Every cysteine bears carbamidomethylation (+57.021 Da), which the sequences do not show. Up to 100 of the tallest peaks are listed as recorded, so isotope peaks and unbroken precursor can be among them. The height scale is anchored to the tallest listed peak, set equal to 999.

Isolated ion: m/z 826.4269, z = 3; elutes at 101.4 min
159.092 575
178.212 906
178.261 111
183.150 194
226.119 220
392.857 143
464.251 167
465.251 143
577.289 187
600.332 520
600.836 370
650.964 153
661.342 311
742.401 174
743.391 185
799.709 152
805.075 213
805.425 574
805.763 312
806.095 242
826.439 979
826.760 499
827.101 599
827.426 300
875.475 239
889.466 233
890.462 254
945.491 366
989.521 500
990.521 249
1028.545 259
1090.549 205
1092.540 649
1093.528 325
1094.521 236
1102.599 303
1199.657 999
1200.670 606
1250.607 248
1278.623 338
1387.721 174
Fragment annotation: {"661.34": "y5", "875.48": "y7 +TL", "989.52": "y8 +N", "1102.60": "y9 +I", "1199.66": "y10 +P", "600.33": "y10++", "577.29": "b4", "945.49": "b8", "1092.54": "b9 +M(ox)", "1278.62": "b10 +W", "464.25": "b8-H2O++", "159.09": "Imm-W", "600.84": "y10++ 13C", "990.52": "y8 13C", "1200.67": "y10 13C"}
Top hit: RFICPLTGM(ox)WPINTLKCTPR - very likely
Elemental formula: C110H177N31O28S3
Calculated monoisotopic mass: 2476.2541 Da
Mass error: +1.9 ppm
Bonds covered: 8 of 19
Precursor neutral mass: 2476.259 Da

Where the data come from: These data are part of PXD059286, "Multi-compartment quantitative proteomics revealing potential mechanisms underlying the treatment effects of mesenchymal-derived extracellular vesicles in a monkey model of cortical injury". The biological source of the sample is Macaca mulatta. Aged female rhesus monkeys received a cortical injury to the hand area of primary motor cortex and were given intravenous vehicle (PBS) or mesenchymal stromal cell-derived extracellular vesicles; brain tissue, CSF and plasma proteomes were profiled over time. These runs are depleted plasma collected 14 days after injury, before the second infusion, from six monkeys. Experimental condition: material: depleted plasma; health: cortical injury of primary motor cortex; time: 14 days after injury (before second infusion). Cleaved with trypsin. Acquisition details: instrument Orbitrap Fusion Lumos, fragmentation HCD.